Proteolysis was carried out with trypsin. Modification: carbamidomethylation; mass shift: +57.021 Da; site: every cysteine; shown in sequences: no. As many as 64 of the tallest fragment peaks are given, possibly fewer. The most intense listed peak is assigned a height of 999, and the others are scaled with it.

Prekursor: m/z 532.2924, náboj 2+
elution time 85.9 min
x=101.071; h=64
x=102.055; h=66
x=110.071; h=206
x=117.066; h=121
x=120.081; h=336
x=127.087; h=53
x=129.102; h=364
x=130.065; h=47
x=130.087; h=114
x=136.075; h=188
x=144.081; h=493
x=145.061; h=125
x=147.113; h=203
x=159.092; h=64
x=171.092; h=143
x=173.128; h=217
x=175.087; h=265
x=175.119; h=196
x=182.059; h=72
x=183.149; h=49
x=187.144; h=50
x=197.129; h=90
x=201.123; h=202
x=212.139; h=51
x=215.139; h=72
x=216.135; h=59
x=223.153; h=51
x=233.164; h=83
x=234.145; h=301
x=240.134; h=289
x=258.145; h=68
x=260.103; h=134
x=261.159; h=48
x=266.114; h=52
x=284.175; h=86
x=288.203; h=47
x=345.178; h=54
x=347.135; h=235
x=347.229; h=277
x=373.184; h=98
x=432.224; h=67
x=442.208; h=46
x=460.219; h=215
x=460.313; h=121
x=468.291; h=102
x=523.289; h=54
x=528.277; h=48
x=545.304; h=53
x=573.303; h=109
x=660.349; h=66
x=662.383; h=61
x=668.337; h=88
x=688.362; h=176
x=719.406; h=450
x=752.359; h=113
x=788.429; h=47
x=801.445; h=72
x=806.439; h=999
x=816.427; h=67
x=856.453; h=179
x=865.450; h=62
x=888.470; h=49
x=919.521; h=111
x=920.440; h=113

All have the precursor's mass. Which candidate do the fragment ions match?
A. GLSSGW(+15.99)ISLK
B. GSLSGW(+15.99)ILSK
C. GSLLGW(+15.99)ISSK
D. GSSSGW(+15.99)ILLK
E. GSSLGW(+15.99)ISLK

B fits best. Series b and y, matched ions: 8 for A, 11 for B, 6 for C, 3 for D and 8 for E.

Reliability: 90%
Ion assignments: [(147.113, "y1"), (234.145, "y2"), (347.229, "y3"), (460.313, "y4"), (662.383, "y5"), (719.406, "y6"), (806.439, "y7"), (919.521, "y8"), (145.061, "b2"), (258.145, "b3"), (345.178, "b4"), (129.102, "y1-H2O"), (130.087, "y1-NH3"), (216.135, "y2-H2O"), (788.429, "y7-H2O"), (240.134, "b3-H2O"), (117.066, "a2"), (523.289, "p-H2O^2"), (347.135, "int(SGW(+15.99))"), (373.184, "int(GW(+15.99)I)"), (460.219, "int(LSGW(+15.99))"), (159.092, "W immonium")]